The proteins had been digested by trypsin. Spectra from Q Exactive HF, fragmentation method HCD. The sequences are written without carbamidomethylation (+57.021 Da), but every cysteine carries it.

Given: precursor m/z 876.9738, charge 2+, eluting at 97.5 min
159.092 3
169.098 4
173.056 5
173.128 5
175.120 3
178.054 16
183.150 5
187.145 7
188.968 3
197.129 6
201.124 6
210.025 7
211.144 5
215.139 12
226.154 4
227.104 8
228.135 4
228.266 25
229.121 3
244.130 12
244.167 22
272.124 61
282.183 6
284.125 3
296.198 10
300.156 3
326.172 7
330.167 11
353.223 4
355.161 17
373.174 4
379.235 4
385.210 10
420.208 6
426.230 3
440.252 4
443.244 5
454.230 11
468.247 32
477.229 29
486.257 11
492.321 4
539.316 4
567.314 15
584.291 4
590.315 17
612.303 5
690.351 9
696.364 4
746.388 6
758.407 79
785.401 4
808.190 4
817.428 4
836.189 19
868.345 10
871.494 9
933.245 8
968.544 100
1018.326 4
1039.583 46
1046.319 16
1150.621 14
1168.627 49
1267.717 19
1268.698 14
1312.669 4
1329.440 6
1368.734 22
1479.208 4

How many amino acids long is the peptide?
18 residues in total.

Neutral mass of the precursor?
Take the m/z, subtract 1.00728, multiply what remains by 2, and you get 1751.933 Da.

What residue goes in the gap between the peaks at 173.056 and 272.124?
Gap 99.068: valine (V), residue mass 99.068.

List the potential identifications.
DGVLTVEAPLPAIGSGEK, confident, 99%

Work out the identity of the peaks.
420.208,y4+
477.229,y5+
590.315,y6+
758.407,y8+
871.494,y9+
968.544,y10+
1039.583,y11+
1168.627,y12+
1368.734,y14+
173.056,b2+
272.124,b3+
385.210,b4+
486.257,b5+
785.401,b8+
1150.621,y12-H2O+
468.247,b5-H2O+
567.314,b6-H2O+
696.364,b7-H2O+
244.130,a3+
169.098,internal AP
173.128,internal TV-CO
183.150,internal PL-CO
187.145,internal LT-CO
197.129,internal LT-H2O
201.124,internal TV
211.144,internal PL
215.139,internal LT
282.183,internal APL
300.156,internal VEA
330.167,internal TVE
379.235,internal APLP
492.321,internal PLPAI

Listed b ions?
b2, b3, b4, b5 and b8.

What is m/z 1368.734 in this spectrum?
The annotation at m/z 1368.734 is y14+, which stands for the last 14 residues (TVEAPLPAIGSGEK), charge 1+.